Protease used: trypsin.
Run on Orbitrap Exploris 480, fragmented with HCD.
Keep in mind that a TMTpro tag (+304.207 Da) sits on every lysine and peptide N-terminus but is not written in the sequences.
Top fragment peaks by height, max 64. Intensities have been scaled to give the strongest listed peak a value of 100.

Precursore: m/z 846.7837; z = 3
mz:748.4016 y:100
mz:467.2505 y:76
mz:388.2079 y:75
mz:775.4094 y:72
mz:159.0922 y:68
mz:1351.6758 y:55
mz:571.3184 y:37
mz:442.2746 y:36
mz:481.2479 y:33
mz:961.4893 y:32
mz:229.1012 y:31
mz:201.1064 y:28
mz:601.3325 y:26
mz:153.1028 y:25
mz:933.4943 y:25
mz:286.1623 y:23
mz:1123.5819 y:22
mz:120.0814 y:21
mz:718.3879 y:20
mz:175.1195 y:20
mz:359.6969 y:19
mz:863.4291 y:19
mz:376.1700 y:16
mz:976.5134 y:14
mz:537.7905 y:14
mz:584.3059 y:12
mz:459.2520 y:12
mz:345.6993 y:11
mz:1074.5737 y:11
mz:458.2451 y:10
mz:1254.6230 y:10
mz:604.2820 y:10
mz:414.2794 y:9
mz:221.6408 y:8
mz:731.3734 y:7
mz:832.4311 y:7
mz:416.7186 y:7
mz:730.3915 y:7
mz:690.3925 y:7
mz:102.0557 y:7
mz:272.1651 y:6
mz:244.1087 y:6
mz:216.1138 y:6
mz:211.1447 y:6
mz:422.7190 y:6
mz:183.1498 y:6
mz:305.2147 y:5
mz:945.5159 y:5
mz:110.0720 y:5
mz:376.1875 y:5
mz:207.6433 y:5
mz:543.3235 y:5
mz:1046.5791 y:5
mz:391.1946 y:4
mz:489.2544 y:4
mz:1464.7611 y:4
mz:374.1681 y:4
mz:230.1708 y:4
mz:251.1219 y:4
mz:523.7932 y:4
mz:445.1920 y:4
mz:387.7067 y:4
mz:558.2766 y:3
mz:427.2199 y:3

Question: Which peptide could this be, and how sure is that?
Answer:
1. HEFGWIIPMFLDFPLSER	high, 99%

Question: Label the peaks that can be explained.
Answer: y1+ 175.1195, y3+ 391.1946, y5+ 601.3325, y6+ 748.4016, y7+ 863.4291, y8+ 976.5134, y9+ 1123.5819, y10+ 1254.6230, y11+ 1351.6758, y12+ 1464.7611, b1+ 442.2746, b1++ 221.6408, b2+ 571.3184, b2++ 286.1623, b3+ 718.3879, b3++ 359.6969, b4+ 775.4094, b4++ 388.2079, b5+ 961.4893, b5++ 481.2479, b6+ 1074.5737, b6++ 537.7905, y3-NH3+ 374.1681, y5-NH3+ 584.3059, y6-H2O+ 730.3915, y6-NH3+ 731.3734, a1+ 414.2794, a2+ 543.3235, a3+ 690.3925, a5+ 933.4943, a6+ 1046.5791, int IP-CO 183.1498, int PM-CO 201.1064, int IP 211.1447, int GW-CO 216.1138, int PM 229.1012, int GW 244.1087, int PMF 376.1700, int FLD 376.1875, int PLSE 427.2199, int IPMF 489.2544, int PMFLD 604.2820, immonium E 102.0557, immonium H 110.0720, immonium F 120.0814, immonium W 159.0922, intact tag 305.2147